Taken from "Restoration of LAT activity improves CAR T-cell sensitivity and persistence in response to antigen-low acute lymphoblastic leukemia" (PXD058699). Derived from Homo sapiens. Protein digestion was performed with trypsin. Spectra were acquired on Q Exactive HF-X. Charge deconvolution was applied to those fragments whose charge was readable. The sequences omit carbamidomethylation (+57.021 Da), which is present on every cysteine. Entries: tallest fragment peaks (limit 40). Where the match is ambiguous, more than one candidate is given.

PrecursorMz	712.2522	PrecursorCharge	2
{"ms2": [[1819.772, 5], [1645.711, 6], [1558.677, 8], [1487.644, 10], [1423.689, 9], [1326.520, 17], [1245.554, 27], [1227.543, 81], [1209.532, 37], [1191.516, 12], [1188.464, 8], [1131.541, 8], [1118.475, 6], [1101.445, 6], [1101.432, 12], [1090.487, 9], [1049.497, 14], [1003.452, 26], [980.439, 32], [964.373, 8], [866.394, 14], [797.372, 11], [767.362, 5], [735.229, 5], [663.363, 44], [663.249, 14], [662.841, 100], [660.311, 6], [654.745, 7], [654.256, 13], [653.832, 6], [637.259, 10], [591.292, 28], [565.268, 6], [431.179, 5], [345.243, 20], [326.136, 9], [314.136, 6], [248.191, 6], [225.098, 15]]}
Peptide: HSHS[+79.9663]HS[+79.9663]PMSTR, probability 0.90
PTMs: phosphorylation on S4 and phosphorylation on S6; Formula: C50H80N20O23P2S; Monoisotopic mass: 1422.4901 Da; Error: -0.2 ppm; Matched intensity: 15%; Cleavages seen: 2 of 10; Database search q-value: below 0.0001; Protein match: Transformer-2 protein homolog beta (TRA2B, P62995); Residues: 94-104; Species: Homo sapiens; Observed mass: 1422.490 Da
Fragment matches: 225.098 = b2 | 431.179 = b4-H3PO4 | 591.292 = y5 | 660.311 = y6-H3PO4 | 735.229 = b6-H3PO4 | 797.372 = y7-H3PO4 | 964.373 = y8-H3PO4 | 1101.432 = y9-H3PO4 | 1188.464 = y10-H3PO4